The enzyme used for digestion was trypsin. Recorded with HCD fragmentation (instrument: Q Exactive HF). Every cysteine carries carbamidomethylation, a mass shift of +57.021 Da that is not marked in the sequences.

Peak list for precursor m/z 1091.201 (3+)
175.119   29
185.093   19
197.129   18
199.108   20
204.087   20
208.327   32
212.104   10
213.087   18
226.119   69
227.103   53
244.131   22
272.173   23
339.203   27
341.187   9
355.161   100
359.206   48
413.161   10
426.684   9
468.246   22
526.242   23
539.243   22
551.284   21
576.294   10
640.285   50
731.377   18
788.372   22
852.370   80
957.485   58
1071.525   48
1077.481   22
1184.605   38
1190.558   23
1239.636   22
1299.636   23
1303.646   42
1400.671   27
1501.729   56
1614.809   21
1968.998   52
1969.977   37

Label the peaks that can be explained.
y(1) +R = 175.119, y(2) +P = 272.173, y(3) +S = 359.206, y(6) +CLV = 731.377, y(8) +PE = 957.485, y(9) +N = 1071.525, y(10) +I = 1184.605, y(11) +D = 1299.636, y(13) +TT = 1501.729, y(14) +I = 1614.809, y(17) +PEQ = 1968.998, b(3) +M(ox)QH = 413.161, b(4) +L = 526.242, b(5) +N = 640.285, b(7) +PD = 852.370, b(7)^2 = 426.684, b(9) +PQ = 1077.481, b(9)^2 = 539.243, b(10) +L = 1190.558, b(11) +I = 1303.646, b(12) +P = 1400.671, y(3)-H2O = 341.187, b(2)-CH4SO = 212.104, b(7)-CH4SO = 788.372, internal SP = 185.093, internal PE-CO = 199.108, internal PD = 213.087, internal PQ = 226.119, internal PE = 227.103, internal PQL = 339.203, internal PEQ = 355.161, internal IPEQ = 468.246, internal PDPQL = 551.284

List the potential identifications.
M(ox)QHLNPDPQLIPEQITTDINPECLVSPR - 99%

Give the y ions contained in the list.
y1, y2, y3, y6, y8, y9, y10, y11, y13, y14 and y17.

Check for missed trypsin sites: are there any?
The peptide contains none.